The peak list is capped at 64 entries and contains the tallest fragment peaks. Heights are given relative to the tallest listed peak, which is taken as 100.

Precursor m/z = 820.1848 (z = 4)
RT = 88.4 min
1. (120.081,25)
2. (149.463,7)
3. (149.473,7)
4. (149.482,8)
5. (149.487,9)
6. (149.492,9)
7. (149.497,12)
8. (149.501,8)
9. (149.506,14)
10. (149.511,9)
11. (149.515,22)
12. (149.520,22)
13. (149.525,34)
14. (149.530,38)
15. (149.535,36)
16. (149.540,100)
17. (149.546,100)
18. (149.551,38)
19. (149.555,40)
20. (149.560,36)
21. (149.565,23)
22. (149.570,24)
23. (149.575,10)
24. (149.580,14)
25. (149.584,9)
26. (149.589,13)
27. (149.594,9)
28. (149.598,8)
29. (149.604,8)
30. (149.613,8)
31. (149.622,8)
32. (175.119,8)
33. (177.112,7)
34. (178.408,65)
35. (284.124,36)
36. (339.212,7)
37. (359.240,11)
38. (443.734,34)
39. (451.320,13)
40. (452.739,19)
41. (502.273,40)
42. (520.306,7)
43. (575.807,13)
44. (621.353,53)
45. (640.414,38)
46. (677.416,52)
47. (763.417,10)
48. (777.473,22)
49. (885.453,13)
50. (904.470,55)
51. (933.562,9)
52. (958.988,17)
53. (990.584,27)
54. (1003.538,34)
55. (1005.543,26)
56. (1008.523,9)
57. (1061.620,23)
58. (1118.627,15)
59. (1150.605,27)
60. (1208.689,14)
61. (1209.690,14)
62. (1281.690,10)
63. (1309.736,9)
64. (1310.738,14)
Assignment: (+304.21)-TNTPADVFIVFTDNETFAGGVHPAIALR
Reliability: secure, 99%
Mods: a TMTpro tag on the N-terminus
Formula: C143[13C]7H230N36[15N]2O44
Monoisotopic mass: 3276.7104 Da
Precursor error: -0.1 ppm
Backbone bonds with an ion: 14 of 27
From protein: RNA-binding protein RO60 (RO60, P10155)
Location: 457-484
Precursor neutral mass: 3276.710 Da
Residues the ladder does not order: T1-N2, P4-D6, I9-E15, G20-V21, P23-I25, A26-L27
Ion assignments:
- 120.081: imm F
- 175.119: y1+
- 284.124: int. PAD
- 359.240: y3+
- 520.306: b2+
- 621.353: b3+
- 640.414: y6+
- 777.473: y7+
- 904.470: b6+
- 933.562: y9+
- 990.584: y10+
- 1003.538: b7+
- 1061.620: y11+
- 1150.605: b8+
- 1208.689: y12+
- 1209.690: y12+ 13C
- 1309.736: y13+
- 1310.738: y13+ 13C

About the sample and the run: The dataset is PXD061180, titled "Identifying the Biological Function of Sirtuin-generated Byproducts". This one is from Homo sapiens. Peptides were generated by digestion with trypsin. Mass spectrometer: Orbitrap Fusion Lumos. Fragmentation method: HCD.